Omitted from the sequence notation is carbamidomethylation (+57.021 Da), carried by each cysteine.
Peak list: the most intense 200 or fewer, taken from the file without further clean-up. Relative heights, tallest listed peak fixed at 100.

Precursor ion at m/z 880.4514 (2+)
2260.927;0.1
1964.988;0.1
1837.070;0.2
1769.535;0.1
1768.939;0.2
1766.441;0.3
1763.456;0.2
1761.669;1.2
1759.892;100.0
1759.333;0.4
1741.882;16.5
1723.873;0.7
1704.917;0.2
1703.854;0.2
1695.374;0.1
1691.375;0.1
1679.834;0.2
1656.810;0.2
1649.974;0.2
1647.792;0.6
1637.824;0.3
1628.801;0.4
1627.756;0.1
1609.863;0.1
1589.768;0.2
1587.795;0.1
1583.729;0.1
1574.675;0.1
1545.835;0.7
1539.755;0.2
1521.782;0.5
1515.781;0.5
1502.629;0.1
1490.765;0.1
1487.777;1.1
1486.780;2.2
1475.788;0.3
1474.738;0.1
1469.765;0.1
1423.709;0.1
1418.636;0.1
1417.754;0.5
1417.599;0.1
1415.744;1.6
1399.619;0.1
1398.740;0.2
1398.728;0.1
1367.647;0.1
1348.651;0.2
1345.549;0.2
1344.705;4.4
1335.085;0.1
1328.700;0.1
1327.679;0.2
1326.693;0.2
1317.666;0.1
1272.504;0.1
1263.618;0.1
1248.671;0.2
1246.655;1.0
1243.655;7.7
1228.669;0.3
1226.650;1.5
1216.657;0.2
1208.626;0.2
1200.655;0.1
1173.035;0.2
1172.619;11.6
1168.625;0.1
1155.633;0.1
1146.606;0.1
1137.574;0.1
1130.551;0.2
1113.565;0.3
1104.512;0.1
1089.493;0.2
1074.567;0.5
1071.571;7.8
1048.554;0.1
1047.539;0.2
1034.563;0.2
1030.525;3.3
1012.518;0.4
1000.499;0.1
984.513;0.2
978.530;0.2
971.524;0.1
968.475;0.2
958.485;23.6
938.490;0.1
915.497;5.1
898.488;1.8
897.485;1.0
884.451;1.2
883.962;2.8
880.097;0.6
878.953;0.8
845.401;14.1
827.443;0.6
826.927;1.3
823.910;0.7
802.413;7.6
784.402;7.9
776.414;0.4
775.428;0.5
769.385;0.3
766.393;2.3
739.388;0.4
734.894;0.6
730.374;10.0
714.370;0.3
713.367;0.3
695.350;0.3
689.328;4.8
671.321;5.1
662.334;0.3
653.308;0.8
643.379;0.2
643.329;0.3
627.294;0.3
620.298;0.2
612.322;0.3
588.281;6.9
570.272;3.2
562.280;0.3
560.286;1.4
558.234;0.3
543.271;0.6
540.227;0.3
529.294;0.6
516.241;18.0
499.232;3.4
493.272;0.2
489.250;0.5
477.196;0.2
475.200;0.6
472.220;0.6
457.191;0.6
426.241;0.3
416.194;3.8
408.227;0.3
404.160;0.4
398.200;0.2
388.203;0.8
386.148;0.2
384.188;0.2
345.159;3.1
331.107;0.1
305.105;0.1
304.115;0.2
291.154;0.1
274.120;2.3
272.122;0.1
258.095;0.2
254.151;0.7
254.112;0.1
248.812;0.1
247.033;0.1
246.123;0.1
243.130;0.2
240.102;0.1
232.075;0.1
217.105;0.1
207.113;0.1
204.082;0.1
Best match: LCAATATILDK[hydroxyisobutyryl]PEDR
Match confidence: highly likely
Mods: hydroxyisobutyrylation on K11
Formula: C74H126N20O27S
Precursor error: +3.4 ppm
Intensity explained: 82%
Bond coverage: 11 of 14
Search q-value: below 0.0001
Observed mass: 1758.888 Da
Order not fixed by the main ion series: P12-R15
Fragment assignments:
* 204.08 = CA-28 internal
* 232.08 = CA internal
* 274.12 = b2
* 345.16 = b3
* 388.20 = a4
* 404.16 = CAAT internal
* 416.19 = b4
* 499.23 = b5-18
* 516.24 = y4
* 560.29 = a6
* 570.27 = b6-18
* 588.28 = b6
* 671.32 = b7-18
* 689.33 = b7
* 730.37 = y5
* 734.89 = y13-18^2
* 784.40 = b8-18
* 802.41 = b8
* 823.91 = y14^2
* 845.40 = y6
* 897.49 = b9-18
* 915.50 = b9
* 958.49 = y7
* 1012.52 = b10-18
* 1030.53 = b10
* 1071.57 = y8
* 1172.62 = y9
* 1226.65 = b11-18
* 1243.66 = y10
* 1326.69 = y11-18
* 1327.68 = y11-17
* 1344.71 = y11
* 1415.74 = y12
* 1469.77 = y13-17
* 1486.78 = y13
* 1487.78 = y13 iso1
* 1628.80 = y14-18
* 1759.89 = parent

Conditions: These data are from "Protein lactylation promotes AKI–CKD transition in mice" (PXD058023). The sample under study is from Mus musculus. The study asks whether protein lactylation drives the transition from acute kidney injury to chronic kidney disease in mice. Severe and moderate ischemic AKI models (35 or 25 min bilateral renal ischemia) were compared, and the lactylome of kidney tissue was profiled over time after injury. Experimental condition: material: kidney. Proteins were cut into peptides with trypsin. The measurements were made on timsTOF Pro. These are deconvoluted peaks, so an ion of higher charge, the precursor included, can appear at its 1+ m/z.